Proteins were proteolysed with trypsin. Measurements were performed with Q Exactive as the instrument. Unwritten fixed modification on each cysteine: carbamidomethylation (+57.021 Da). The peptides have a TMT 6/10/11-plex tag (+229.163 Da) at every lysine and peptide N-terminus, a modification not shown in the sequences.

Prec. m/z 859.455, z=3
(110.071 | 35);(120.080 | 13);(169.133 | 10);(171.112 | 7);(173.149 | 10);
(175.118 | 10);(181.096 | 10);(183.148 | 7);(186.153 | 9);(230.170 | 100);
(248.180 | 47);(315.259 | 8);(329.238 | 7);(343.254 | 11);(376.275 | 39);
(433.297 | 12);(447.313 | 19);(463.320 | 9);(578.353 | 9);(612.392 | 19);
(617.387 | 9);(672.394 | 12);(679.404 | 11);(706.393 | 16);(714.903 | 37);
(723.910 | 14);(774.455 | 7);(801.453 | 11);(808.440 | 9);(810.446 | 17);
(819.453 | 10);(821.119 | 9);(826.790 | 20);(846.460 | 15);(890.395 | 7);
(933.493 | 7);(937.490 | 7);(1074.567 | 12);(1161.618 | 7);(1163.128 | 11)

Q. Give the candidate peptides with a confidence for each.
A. RKLS[+79.9663]EMQDLEETMAK
Estimated confidence: 99%

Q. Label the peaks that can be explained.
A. 230.170 tag ion | 376.275 y1+ | 447.313 y2+ | 463.320 b4-H3PO4++ | 578.353 y3+ | 679.404 y4+ | 706.393 b7++ | 714.903 b8-H3PO4++ | 808.440 y5+ | 826.790 prec-H3PO4+++ | 937.490 y6+

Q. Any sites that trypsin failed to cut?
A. 2, after R1 and K2.

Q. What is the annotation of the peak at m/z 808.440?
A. The ion at m/z 808.440 is y5+, corresponding to the last 5 residues (ETMAK), charge 1+.

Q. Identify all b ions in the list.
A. b7.